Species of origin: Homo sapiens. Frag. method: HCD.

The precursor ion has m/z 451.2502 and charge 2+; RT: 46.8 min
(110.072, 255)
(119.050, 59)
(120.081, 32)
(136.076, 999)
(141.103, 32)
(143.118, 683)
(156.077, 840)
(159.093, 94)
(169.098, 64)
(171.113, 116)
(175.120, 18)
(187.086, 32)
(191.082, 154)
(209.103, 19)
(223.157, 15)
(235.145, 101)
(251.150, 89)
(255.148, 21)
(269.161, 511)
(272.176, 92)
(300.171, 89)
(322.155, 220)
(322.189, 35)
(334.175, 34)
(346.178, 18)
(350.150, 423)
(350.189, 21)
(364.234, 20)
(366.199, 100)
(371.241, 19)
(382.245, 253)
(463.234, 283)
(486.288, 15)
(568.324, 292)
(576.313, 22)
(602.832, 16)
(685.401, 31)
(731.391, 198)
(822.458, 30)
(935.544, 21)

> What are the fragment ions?
y1: 156.077
y2: 269.161
y3: 382.245
y4: 568.324
y5: 731.391
y5^2: 366.199
b2: 171.113
b3: 334.175
y2-H2O: 251.150
y3-H2O: 364.234
a2: 143.118
WL-CO internal: 272.176
WL internal: 300.171
YW-CO internal: 322.155
YW internal: 350.150
LYW internal: 463.234
H immonium: 110.072
Y immonium: 136.076
W immonium: 159.093

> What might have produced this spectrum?
GLYWLLH (prob. 98%)

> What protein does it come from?
ADP-ribosylation factor-like protein 13B (ARL13B, Q3SXY8), residues 182 to 188.

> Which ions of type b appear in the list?
b2 and b3.

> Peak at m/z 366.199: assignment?
Identity of m/z 366.199: y5^2 - the last 5 residues (YWLLH), charge 2+.